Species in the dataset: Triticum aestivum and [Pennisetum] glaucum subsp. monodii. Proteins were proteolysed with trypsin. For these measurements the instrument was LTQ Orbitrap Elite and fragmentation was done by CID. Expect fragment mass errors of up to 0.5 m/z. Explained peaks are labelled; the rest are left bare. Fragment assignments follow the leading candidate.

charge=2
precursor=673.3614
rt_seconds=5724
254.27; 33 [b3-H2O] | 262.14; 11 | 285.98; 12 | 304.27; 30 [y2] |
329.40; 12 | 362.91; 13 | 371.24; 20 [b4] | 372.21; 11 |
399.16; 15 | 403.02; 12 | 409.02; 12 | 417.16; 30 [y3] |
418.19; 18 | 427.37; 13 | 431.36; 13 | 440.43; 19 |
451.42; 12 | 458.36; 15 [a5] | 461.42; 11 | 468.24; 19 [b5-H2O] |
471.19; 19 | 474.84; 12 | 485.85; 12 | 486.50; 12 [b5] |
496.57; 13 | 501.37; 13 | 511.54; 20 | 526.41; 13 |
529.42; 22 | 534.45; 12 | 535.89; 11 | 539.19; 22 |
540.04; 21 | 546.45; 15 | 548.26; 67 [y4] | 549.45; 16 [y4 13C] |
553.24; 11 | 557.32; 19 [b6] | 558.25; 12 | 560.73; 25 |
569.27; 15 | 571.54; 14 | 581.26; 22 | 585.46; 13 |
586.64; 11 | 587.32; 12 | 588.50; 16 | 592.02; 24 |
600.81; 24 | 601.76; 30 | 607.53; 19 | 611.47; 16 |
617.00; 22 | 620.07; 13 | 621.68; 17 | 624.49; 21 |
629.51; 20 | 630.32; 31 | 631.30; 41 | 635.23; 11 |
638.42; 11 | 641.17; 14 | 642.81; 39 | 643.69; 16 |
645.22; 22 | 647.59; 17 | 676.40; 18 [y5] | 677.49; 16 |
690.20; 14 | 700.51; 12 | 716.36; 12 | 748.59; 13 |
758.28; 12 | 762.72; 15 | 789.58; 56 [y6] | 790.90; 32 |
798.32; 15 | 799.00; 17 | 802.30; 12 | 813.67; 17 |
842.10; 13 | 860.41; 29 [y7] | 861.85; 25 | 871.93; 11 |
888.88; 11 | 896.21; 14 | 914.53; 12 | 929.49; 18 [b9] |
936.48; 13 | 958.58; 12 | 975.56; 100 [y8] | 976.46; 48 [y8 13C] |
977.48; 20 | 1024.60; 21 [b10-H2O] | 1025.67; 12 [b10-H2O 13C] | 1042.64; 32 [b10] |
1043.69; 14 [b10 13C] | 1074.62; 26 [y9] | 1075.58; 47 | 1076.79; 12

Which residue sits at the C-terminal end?
Arginine, i.e. R.

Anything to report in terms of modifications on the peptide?
No reportable modification.

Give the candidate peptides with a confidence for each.
ATVVDAIQMLER
Confidence: near certain
Next best: none found

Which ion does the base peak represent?
The peak at m/z 975.56 is the ion y8, which here means the last 8 residues (DAIQMLER), charge 1+.

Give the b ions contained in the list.
b4, b5, b6, b9 and b10.

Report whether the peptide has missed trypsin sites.
No missed sites.

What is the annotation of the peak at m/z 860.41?
What appears at m/z 860.41 is y7, namely the last 7 residues (AIQMLER), charge 1+.